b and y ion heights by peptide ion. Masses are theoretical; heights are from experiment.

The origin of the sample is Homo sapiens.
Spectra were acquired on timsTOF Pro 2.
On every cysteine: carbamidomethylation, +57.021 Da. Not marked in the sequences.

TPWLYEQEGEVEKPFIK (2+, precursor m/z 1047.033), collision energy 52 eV
m/z=260.1969, I=0.853 (y(2))
m/z=385.1870, I=1.000 (b(3))
m/z=498.2711, I=0.812 (b(4))
m/z=504.3181, I=0.987 (y(4))
m/z=632.4130, I=0.611 (y(5))
m/z=661.3344, I=0.711 (b(5))
m/z=761.4556, I=0.738 (y(6))
m/z=790.3770, I=0.557 (b(6))
m/z=860.5240, I=0.369 (y(7))
m/z=918.4356, I=0.342 (b(7))
m/z=1046.5880, I=0.866 (y(9))
m/z=1047.4781, I=0.409 (b(8))
m/z=1104.4996, I=0.604 (b(9))
m/z=1175.6306, I=0.335 (y(10))
m/z=1233.5422, I=0.477 (b(10))
m/z=1332.6107, I=0.456 (b(11))
m/z=1432.7318, I=0.356 (y(12))
m/z=1461.6532, I=0.423 (b(12))

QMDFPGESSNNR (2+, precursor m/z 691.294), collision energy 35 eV
m/z=375.1333, I=0.520 (b(3))
m/z=490.2368, I=0.736 (y(4))
m/z=577.2689, I=0.682 (y(5))
m/z=706.3115, I=1.000 (y(6))
m/z=763.3329, I=0.961 (y(7))
m/z=860.3857, I=1.000 (y(8))
m/z=1007.4541, I=0.434 (y(9))
m/z=1122.4811, I=0.473 (y(10))

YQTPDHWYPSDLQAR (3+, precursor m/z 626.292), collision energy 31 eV
m/z=292.1292, I=0.603 (b(2))
m/z=374.2146, I=0.435 (y(3))
m/z=393.7089, I=0.706 (y(7)++)
m/z=464.7010, I=0.575 (b(7)++)
m/z=487.2987, I=0.206 (y(4))
m/z=546.2327, I=0.556 (b(8)++)
m/z=636.8096, I=0.388 (y(10)++)
m/z=689.3577, I=0.500 (y(6))
m/z=742.3155, I=0.383 (b(6))
m/z=742.8495, I=0.556 (y(12)++)
m/z=786.4105, I=1.000 (y(7))
m/z=793.3734, I=0.720 (y(13)++)
m/z=949.4738, I=0.369 (y(8))
m/z=1091.4581, I=0.336 (b(8))
m/z=1135.5531, I=0.126 (y(9))
m/z=1272.6119, I=0.388 (y(10))

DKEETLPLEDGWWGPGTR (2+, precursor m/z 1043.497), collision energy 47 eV
m/z=276.1666, I=0.398 (y(2))
m/z=333.1881, I=0.374 (y(3))
m/z=373.1718, I=0.306 (b(3))
m/z=430.2408, I=0.249 (y(4))
m/z=487.2623, I=0.605 (y(5))
m/z=502.2144, I=0.359 (b(4))
m/z=603.2620, I=0.261 (b(5))
m/z=673.3416, I=0.430 (y(6))
m/z=716.3461, I=1.000 (b(6))
m/z=813.3989, I=0.374 (b(7))
m/z=916.4424, I=0.392 (y(8))
m/z=1031.4694, I=0.193 (y(9))
m/z=1055.5255, I=0.163 (b(9))
m/z=1160.5120, I=0.140 (y(10))
m/z=1170.5525, I=0.089 (b(10))
m/z=1273.5961, I=0.107 (y(11))
m/z=1370.6488, I=0.285 (y(12))
m/z=1483.7328, I=0.267 (y(13))
m/z=1584.7805, I=0.080 (y(14))

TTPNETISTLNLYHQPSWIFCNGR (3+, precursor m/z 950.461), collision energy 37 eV
m/z=414.1983, I=0.772 (b(4))
m/z=632.7982, I=0.799 (y(10)++)
m/z=653.2824, I=0.396 (y(5))
m/z=757.3727, I=0.510 (b(7))
m/z=782.8593, I=1.000 (y(12)++)
m/z=793.3965, I=0.550 (b(14)++)
m/z=896.4229, I=0.812 (y(14)++)
m/z=945.4524, I=0.812 (b(9))
m/z=952.4458, I=0.812 (y(7))
m/z=952.9648, I=0.691 (y(15)++)
m/z=1047.0048, I=0.745 (y(17)++)
m/z=1103.5468, I=0.879 (y(18)++)
m/z=1136.5305, I=0.335 (y(9))
m/z=1154.0706, I=0.685 (y(19)++)
m/z=1218.5919, I=0.584 (y(20)++)
m/z=1275.6134, I=0.873 (y(21)++)
m/z=1324.1398, I=0.611 (y(22)++)
m/z=1401.6481, I=0.396 (y(11))

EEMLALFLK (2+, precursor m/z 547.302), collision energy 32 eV
m/z=390.1329, I=0.760 (b(3))
m/z=407.2653, I=0.864 (y(3))
m/z=520.3494, I=0.712 (y(4))
m/z=591.3865, I=0.792 (y(5))
m/z=704.4705, I=1.000 (y(6))
m/z=835.5110, I=0.240 (y(7))

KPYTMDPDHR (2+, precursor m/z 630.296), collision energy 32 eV
m/z=312.1779, I=0.819 (y(2))
m/z=389.2183, I=0.868 (b(3))
m/z=639.2845, I=1.000 (y(5))
m/z=736.3334, I=0.470 (b(6))
m/z=770.3250, I=0.964 (y(6))

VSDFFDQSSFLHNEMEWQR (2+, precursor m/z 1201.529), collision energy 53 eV
m/z=449.2031, I=0.538 (b(4))
m/z=596.2715, I=0.714 (b(5))
m/z=618.2994, I=0.832 (y(4))
m/z=749.3399, I=1.000 (y(5))
m/z=1129.4844, I=0.412 (y(8))
m/z=1242.5684, I=0.815 (y(9))

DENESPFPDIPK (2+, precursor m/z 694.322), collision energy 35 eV
m/z=359.1198, I=0.604 (b(3))
m/z=472.2766, I=1.000 (y(4))
m/z=488.1623, I=0.328 (b(4))
m/z=569.3293, I=0.712 (y(5))
m/z=575.1943, I=0.689 (b(5))
m/z=672.2471, I=0.503 (b(6))
m/z=716.3978, I=0.350 (y(6))
m/z=813.4505, I=0.960 (y(7))
m/z=900.4825, I=0.390 (y(8))

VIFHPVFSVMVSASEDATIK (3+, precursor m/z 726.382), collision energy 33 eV
m/z=579.3124, I=0.665 (b(10)++)
m/z=834.4203, I=0.784 (y(8))
m/z=840.4767, I=0.051 (b(7))
m/z=921.4524, I=1.000 (y(9))
m/z=982.9930, I=0.523 (y(18)++)
m/z=1020.5208, I=0.722 (y(10))
m/z=1026.5771, I=0.057 (b(9))

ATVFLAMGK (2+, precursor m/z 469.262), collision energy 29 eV
m/z=335.1747, I=1.000 (y(3))
m/z=406.2119, I=0.347 (y(4))
m/z=519.2960, I=0.497 (y(5))
m/z=532.3130, I=0.093 (b(5))
m/z=666.3643, I=0.283 (y(6))
m/z=765.4327, I=0.187 (y(7))
m/z=791.4120, I=0.317 (b(8))

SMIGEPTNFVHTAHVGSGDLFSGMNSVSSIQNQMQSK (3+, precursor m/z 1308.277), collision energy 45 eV
m/z=362.2034, I=0.827 (y(3))
m/z=615.2807, I=0.245 (b(6))
m/z=735.3454, I=0.718 (y(6))
m/z=863.3984, I=0.164 (y(16)++)
m/z=976.4880, I=0.464 (y(8))
m/z=1025.9862, I=1.000 (b(20)++)
m/z=1063.5200, I=0.636 (y(9))
m/z=1099.5204, I=0.746 (b(21)++)
m/z=1150.5521, I=0.391 (y(10))
m/z=1314.6147, I=0.082 (b(12))
m/z=1450.6954, I=0.500 (y(13))

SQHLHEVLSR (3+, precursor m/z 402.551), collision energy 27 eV
m/z=353.1568, I=0.638 (b(3))
m/z=375.2350, I=0.584 (y(3))
m/z=474.3035, I=1.000 (y(4))
m/z=495.7776, I=0.335 (y(8)++)
m/z=603.3461, I=0.519 (y(5))
m/z=740.4050, I=0.692 (y(6))
m/z=853.4890, I=0.432 (y(7))

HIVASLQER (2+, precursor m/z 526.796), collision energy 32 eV
m/z=251.1503, I=0.090 (b(2))
m/z=350.2187, I=0.170 (b(3))
m/z=421.2558, I=0.226 (b(4))
m/z=432.2201, I=0.155 (y(3))
m/z=508.2878, I=0.273 (b(5))
m/z=621.3719, I=0.075 (b(6))
m/z=632.3362, I=0.235 (y(5))
m/z=703.3734, I=0.920 (y(6))
m/z=802.4418, I=1.000 (y(7))
m/z=915.5258, I=0.442 (y(8))